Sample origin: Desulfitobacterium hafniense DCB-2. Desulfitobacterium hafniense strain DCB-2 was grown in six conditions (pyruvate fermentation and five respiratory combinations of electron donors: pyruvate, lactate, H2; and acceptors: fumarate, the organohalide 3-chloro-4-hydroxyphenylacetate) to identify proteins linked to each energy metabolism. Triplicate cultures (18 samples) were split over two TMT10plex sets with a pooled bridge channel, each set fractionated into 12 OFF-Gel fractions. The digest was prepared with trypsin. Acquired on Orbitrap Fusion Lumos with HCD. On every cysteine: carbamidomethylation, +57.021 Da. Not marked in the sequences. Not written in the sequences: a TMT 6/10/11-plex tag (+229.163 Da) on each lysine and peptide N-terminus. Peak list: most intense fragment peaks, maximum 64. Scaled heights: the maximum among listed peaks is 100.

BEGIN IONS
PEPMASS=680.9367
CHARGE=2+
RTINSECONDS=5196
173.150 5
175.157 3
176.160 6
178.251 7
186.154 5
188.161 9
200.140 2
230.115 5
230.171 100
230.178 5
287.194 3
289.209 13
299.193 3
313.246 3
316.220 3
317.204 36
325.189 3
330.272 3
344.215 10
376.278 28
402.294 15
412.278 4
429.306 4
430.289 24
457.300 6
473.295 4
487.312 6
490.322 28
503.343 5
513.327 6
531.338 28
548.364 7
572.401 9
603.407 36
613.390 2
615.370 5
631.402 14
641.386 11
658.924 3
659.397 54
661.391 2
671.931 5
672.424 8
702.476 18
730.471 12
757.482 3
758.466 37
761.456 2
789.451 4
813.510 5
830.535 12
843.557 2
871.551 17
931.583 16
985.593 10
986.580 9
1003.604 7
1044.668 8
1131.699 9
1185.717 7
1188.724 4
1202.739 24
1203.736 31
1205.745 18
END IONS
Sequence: SLTQVLNK [firm]
Chemical formula: C55[13C]8H111N13[15N]2O17 | Calculated monoisotopic mass: 1359.8491 Da | Precursor mass error: +7.1 ppm | Matched intensity: 71% | Source protein: Molybdopterin oxidoreductase (Dhaf_4573, B8FWS6) | Residues: 465-472 | Taxon: Desulfitobacterium hafniense | Residues the ladder does not order: none
Matched peaks:
- internal TQ, 230.115
- whole tag, 230.171
- a1, 289.209
- b1, 317.204
- y1, 376.278
- a2, 402.294
- b2-H2O, 412.278
- b2, 430.289
- y2-NH3, 473.295
- y2, 490.322
- a3, 503.343
- b3-H2O, 513.327
- b3, 531.338
- y3, 603.407
- a4, 631.402
- b4-H2O, 641.386
- b4, 659.397
- parent-H2O++, 671.931
- parent-NH3++, 672.424
- y4, 702.476
- a5, 730.471
- b5, 758.466
- y5-NH3, 813.510
- y5, 830.535
- a6, 843.557
- b6, 871.551
- y6, 931.583
- b7, 985.593
- y7, 1044.668